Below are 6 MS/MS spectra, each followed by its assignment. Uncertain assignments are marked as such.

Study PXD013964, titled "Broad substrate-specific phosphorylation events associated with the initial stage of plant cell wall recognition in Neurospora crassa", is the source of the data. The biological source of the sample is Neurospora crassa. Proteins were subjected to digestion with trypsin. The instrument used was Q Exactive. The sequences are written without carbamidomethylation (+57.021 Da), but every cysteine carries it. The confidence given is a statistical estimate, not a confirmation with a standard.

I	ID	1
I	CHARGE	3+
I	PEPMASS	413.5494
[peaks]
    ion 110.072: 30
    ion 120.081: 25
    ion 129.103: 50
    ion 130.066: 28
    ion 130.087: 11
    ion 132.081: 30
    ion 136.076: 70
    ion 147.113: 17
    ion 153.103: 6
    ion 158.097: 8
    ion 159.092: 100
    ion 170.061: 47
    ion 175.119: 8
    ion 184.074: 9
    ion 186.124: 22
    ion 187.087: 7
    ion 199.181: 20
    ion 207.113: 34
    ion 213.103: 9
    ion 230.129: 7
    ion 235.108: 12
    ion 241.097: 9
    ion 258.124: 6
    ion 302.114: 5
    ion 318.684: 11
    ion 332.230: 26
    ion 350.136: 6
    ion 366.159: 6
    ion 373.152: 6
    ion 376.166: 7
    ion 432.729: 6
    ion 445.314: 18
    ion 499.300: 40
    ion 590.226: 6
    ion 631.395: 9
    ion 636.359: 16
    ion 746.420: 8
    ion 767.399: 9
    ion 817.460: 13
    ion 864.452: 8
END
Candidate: WAYADWLGKK as its M+1 isotope
Conf.: 99%
Molecular formula: C61H84N14O14; Share of listed intensity explained: 45%; Bond coverage: 7 of 9; Protein: NCA2-domain-containing protein (NCU06403, Q7S9E4); Position in protein: 663-672
Interpreted peaks: W immonium = 159.09; Y immonium = 136.08; y(1)-18 = 129.10; y(3) = 332.23; y(4) = 445.31; y(1) = 147.11; y(7) = 817.46; y(1)-17 = 130.09; y(5) = 631.40; y(6) = 746.42; a(2) = 230.13; b(2) = 258.12; int. ADW = 373.15; int. YAD = 350.14

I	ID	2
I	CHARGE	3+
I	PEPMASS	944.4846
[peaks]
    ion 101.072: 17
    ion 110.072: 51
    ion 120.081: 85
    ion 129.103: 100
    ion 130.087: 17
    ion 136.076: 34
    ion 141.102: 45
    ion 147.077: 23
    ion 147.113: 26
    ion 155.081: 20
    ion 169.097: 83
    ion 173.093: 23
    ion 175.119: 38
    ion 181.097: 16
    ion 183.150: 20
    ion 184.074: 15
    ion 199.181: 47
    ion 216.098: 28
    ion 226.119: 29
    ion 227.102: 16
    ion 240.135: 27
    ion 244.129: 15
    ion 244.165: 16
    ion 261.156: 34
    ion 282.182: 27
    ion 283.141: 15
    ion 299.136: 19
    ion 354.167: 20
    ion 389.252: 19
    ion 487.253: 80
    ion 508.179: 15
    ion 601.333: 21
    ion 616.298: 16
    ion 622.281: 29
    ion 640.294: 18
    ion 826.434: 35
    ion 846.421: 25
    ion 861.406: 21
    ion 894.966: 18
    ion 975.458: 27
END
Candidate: LIPALNTSVKNPGQGSVFT(+79.97)PIEPENK as its M+1 isotope
Conf.: 45%
Alternatives: LIPALNTSVKNPGQGS(+79.97)VFTPIEPENK as its M+1 isotope (10%)
Too few site-determining ions to place the modification firmly.
Interpreted peaks, assuming the first: y(1)-18 = 129.10; F immonium = 120.08; y(4) = 487.25; a(2) = 199.18; y(7) = 826.43; y(2) = 261.16; int. IPA = 282.18; y(1) = 147.11; y(1)-17 = 130.09; Q immonium = 101.07; y(5) = 616.30; int. PGQ = 283.14; y(4)(2+) = 244.13

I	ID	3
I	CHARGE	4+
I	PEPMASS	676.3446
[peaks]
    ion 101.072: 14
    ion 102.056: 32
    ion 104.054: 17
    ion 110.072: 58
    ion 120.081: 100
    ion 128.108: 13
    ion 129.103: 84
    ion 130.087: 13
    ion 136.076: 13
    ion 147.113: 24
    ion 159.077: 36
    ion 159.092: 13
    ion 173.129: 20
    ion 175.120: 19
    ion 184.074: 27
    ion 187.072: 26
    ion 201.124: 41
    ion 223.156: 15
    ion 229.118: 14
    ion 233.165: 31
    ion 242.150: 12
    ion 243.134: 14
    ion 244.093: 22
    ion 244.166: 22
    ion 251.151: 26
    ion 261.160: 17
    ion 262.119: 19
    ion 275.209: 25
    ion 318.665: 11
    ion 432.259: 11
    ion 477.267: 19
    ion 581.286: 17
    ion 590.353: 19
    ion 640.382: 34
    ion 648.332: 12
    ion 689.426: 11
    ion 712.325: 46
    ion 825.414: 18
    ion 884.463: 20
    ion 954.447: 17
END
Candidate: HLGSWMLEVDASKEAVEEVLSDKK as its M+2 isotope
Conf.: 90%
Molecular formula: C118H190N30O40S; Share of listed intensity explained: 45%; Bond coverage: 10 of 23; Protein: Glycogen debranching enzyme (NCU00743, Q7SED5); Position in protein: 830-853
Interpreted peaks: y(1)-18 = 129.10; H immonium = 110.07; b(6) = 712.33; E immonium = 102.06; b(2) = 251.15; y(2) = 275.21; y(1) = 147.11; y(4) = 477.27; y(5) = 590.35; b(7) = 825.41; b(5) = 581.29; b(8) = 954.45; M immonium = 104.05; a(2) = 223.16; y(1)-17 = 130.09; W immonium = 159.09; y(6) = 689.43

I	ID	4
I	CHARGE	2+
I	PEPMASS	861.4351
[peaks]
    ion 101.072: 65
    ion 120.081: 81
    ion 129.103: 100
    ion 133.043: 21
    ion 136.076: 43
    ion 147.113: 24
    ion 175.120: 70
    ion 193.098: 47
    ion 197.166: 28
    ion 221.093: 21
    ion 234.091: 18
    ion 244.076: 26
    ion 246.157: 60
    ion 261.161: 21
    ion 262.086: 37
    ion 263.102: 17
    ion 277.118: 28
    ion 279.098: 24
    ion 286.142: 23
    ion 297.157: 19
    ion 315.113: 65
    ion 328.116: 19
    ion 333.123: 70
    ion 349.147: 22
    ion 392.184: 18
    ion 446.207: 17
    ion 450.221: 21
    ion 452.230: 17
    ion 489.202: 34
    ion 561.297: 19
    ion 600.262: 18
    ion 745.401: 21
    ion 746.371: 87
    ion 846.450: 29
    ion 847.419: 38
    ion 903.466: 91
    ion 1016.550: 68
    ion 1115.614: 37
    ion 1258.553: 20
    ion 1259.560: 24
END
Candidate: CTALQWLTPAQTSDK as its M+2 isotope
Conf.: 90%
Molecular formula: C74H118N20O25S; Share of listed intensity explained: 42%; Bond coverage: 7 of 14; Protein: Leucine aminopeptidase 2 (ara-1, Q7S785); Position in protein: 166-180
Interpreted peaks: y(1)-18 = 129.10; y(7) = 746.37; b(3) = 333.12; Q immonium = 101.07; b(3)-18 = 315.11; y(8) = 847.42; b(2) = 262.09; b(2)-18 = 244.08; y(1) = 147.11; a(1) = 133.04; y(4) = 450.22; int. PAQ = 297.16; int. PAQTSD = 600.26; a(2) = 234.09; b(4) = 446.21

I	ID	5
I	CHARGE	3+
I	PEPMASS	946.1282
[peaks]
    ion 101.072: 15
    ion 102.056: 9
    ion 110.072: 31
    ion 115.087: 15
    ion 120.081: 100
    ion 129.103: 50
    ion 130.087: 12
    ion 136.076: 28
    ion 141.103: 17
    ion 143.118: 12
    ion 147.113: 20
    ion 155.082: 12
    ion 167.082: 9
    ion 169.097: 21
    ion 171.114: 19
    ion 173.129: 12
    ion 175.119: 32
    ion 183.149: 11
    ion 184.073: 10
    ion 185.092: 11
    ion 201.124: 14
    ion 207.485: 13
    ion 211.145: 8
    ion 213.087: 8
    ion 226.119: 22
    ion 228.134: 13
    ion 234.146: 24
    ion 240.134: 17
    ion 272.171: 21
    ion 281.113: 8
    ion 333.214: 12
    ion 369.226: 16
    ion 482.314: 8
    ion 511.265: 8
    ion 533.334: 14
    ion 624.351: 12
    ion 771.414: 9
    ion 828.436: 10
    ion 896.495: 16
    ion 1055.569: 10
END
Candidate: DRGLS(+79.97)LFGLNLGGSSSNDGDFISLVSK as its M+1 isotope
Conf.: 85%
Molecular formula: C119H192N33O45P; Share of listed intensity explained: 41%; Bond coverage: 4 of 26; Protein: Glycine rich protein (het-c, Q7RW88); Position in protein: 338-364
Interpreted peaks: F immonium = 120.08; y(1)-18 = 129.10; y(2) = 234.15; y(1) = 147.11; y(5) = 533.33; int. LGG = 228.13; y(3) = 333.21; b(6)-98 = 624.35; y(1)-17 = 130.09; b(10)-98 = 1055.57; b(8)-98 = 828.44; b(7)-98 = 771.41; b(5)-98 = 511.27

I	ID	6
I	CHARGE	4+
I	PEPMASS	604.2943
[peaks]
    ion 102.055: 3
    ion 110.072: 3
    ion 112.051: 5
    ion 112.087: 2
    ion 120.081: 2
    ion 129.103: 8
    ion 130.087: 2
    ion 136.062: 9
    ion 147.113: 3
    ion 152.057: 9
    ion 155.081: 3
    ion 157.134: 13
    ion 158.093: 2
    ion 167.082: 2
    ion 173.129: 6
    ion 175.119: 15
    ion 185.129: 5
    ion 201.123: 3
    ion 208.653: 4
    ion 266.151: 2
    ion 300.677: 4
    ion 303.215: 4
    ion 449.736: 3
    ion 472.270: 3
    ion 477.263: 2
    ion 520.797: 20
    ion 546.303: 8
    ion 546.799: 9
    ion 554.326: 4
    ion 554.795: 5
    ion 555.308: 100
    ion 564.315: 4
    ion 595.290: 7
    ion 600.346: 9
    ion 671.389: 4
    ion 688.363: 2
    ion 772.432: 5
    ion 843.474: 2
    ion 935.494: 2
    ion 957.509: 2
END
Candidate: ALS(+79.97)LASTKGGSSDAENATAPAEKR as its M+2 isotope
Conf.: 20%
Alternatives: ALSLAS(+79.97)TKGGSSDAENATAPAEKR as its M+2 isotope (20%); ALSLASTKGGSS(+79.97)DAENATAPAEKR as its M+2 isotope (15%); ALSLASTKGGS(+79.97)SDAENATAPAEKR as its M+2 isotope (15%)
Too few site-determining ions to place the modification firmly.
Interpreted peaks, assuming the first: y(1) = 175.12; a(2) = 157.13; y(5) = 600.35; b(2) = 185.13; y(7) = 772.43; y(6) = 671.39; y(5)(2+) = 300.68; y(2) = 303.22; E immonium = 102.06; R-17 immonium = 112.09; y(8) = 843.47; y(1)-17 = 158.09; y(9) = 957.51